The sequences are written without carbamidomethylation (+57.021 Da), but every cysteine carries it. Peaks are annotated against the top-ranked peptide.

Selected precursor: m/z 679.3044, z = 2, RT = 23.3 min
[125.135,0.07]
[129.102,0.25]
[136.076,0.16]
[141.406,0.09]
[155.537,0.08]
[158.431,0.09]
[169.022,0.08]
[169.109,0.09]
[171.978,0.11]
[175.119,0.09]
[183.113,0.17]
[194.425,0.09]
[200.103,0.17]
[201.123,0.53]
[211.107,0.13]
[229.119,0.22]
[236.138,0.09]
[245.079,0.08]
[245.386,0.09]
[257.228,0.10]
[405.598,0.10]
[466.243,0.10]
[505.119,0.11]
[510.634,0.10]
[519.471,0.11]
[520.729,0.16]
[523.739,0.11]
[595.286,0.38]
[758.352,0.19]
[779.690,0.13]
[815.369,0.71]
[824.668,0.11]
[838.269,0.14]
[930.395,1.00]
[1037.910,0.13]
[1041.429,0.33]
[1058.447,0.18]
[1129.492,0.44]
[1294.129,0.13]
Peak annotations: 136.076 = imm(Y); 175.119 = y1; 200.103 = internal AQ; 201.123 = a2; 211.107 = b2-H2O; 229.119 = b2; 466.243 = y4; 520.729 = y9-H2O++; 595.286 = y5; 758.352 = y6; 815.369 = y7; 930.395 = y8; 1041.429 = y9-NH3; 1058.447 = y9; 1129.492 = y10
Proposed peptide: EVAQDGYEGAYR
Certainty: 99%
Modified residues: none; Monoisotopic mass: 1356.5946 Da; Precursor mass error: -0.3 ppm; Share of listed intensity explained: 64%; Bonds covered: 8 of 11; Protein: PKD domain containing protein (Fjoh_2080, A5FI55); Protein positions: 159-170

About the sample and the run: Taxonomy: Flavobacterium johnsoniae UW101. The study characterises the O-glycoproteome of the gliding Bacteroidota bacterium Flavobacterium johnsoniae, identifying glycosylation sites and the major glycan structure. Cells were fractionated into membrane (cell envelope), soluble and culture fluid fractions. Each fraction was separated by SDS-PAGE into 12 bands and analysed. Sample conditions: strain: UW101; extract: SDS-PAGE gel bands, trypsin digest. Enzyme used for proteolysis: trypsin. MS used: Orbitrap Fusion Lumos.